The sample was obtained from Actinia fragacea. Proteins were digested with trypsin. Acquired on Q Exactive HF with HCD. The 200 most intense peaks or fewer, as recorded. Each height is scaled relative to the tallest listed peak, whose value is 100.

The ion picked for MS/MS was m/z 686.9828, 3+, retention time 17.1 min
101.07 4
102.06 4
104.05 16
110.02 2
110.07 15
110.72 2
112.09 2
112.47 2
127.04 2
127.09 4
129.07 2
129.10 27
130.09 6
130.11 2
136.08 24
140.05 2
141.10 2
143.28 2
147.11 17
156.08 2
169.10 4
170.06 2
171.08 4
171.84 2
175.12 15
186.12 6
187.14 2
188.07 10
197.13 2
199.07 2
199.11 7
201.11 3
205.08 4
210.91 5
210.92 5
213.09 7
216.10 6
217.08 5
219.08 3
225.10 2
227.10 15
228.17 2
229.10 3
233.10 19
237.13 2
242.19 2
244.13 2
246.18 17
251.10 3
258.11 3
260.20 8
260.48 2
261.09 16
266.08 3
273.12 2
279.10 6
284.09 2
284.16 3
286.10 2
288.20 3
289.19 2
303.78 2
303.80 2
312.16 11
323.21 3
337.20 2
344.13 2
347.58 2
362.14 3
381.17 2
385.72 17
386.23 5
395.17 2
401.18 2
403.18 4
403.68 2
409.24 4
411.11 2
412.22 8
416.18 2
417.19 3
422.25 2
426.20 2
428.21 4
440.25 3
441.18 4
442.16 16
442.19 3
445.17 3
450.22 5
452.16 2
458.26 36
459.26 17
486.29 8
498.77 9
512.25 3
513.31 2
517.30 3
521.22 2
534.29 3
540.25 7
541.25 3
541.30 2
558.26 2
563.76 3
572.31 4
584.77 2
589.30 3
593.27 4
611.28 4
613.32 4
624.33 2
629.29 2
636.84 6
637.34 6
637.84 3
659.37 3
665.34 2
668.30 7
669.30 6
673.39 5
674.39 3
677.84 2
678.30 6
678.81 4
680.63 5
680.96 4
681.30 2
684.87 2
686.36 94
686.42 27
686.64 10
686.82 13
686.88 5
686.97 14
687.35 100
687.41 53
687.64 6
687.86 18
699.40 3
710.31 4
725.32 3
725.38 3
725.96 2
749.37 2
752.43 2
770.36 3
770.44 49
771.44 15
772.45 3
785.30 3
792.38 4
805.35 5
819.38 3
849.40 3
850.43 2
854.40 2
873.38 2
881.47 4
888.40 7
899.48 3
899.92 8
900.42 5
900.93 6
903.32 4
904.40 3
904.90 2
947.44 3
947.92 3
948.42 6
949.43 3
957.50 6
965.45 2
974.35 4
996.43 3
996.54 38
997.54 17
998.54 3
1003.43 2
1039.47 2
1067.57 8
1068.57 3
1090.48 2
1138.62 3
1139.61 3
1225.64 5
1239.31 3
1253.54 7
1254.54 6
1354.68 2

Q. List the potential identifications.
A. METNNDESAAPEPPKETAK (0.99)

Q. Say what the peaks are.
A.
immonium E	102.06
immonium M	104.05
y1-H2O	129.10
y1-NH3	130.09
y1-H2O+i	130.11
y1	147.11
a2	233.10
b2	261.09
internal PPK	323.21
y6^2	337.20
b3-H2O	344.13
b3	362.14
y7^2	385.72
y7^2+i	386.23
internal TNND	445.17
y9^2	498.77
y10^2	534.29
y12^2	613.32
internal PPKETA	624.33
y6	673.39
y6+i	674.39
y13^2	677.84
y7-H2O	752.43
y7	770.44
y7+i	771.44
y7+2i	772.45
y15^2	792.38
y16^2	849.40
y8-H2O	881.47
y8	899.48
y17^2	899.92
y17^2+i	900.42
y17^2+2i	900.93
b8-H2O	903.32
b18-H2O^2	947.92
b18-H2O^2+i	948.42
b9-H2O	974.35
y9	996.54
y9+i	997.54
y9+2i	998.54
y10	1067.57
y10+i	1068.57
y11	1138.62
y11+i	1139.61
y12	1225.64
y13	1354.68